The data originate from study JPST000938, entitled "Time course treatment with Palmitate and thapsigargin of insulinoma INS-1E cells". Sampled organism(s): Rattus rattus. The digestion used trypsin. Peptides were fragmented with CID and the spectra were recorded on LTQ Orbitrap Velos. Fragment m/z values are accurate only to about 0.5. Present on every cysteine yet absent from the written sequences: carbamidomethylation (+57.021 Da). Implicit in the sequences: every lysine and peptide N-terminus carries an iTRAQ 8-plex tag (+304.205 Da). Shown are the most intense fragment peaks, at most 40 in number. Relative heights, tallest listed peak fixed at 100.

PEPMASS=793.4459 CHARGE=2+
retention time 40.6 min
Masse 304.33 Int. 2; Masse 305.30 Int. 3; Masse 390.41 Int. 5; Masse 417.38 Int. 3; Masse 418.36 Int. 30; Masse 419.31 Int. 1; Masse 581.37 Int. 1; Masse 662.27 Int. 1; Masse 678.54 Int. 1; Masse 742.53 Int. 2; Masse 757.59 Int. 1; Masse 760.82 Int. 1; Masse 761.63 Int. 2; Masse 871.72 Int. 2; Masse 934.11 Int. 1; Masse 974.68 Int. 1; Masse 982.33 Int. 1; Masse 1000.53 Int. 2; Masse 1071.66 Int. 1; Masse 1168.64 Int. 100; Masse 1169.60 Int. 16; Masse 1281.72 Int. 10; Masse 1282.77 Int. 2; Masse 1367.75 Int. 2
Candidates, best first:
1. IPAEETAQLGPR (confidence 90%)
Formula: C62[13C]7H116N19[15N]O22
Calculated monoisotopic mass: 1584.8778 Da
Share of listed intensity explained: 80%
Bonds covered: 2 of 11
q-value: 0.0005
From protein: SPG11 vesicle trafficking associated, spatacsin (Spg11, A0A0G2JZP7)
Position in protein: 67-78
Observed mass: 1584.877 Da
Order not shown by the fragments: P2-E4, E5-R12
Ions assigned: 390.41 -> a1, 418.36 -> b1, 419.31 -> b1+i, 871.72 -> y8, 1168.64 -> y11, 1169.60 -> y11+i